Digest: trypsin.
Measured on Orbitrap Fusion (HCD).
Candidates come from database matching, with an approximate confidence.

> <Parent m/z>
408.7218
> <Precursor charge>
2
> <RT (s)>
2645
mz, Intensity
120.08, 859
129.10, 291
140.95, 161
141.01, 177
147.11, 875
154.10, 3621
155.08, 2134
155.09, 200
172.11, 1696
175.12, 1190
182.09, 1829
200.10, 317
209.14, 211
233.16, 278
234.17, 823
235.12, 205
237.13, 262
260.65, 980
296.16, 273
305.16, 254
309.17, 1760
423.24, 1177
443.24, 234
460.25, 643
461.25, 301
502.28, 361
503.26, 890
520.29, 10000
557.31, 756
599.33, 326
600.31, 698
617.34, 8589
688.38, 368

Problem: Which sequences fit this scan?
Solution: QAPPTFR 0.99

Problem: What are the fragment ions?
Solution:
- 175.12: y1
- 423.24: y3
- 520.29: y4
- 260.65: y4^2+
- 617.34: y5
- 309.17: y5^2+
- 688.38: y6
- 200.10: b2
- 305.16: y2-NH3
- 502.28: y4-H2O
- 503.26: y4-NH3
- 599.33: y5-H2O
- 600.31: y5-NH3
- 182.09: b2-H2O
- 172.11: a2
- 296.16: int. PPT
- 120.08: imm F

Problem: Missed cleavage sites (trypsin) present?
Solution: There are none.

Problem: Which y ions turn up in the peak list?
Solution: y1, y3, y4, y5 and y6.

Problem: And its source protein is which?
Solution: Sestrin-2 (SESN2, P58004), residues 332 to 338.

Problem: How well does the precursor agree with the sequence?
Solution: Calc. m/z 408.7218, error +0.1 ppm.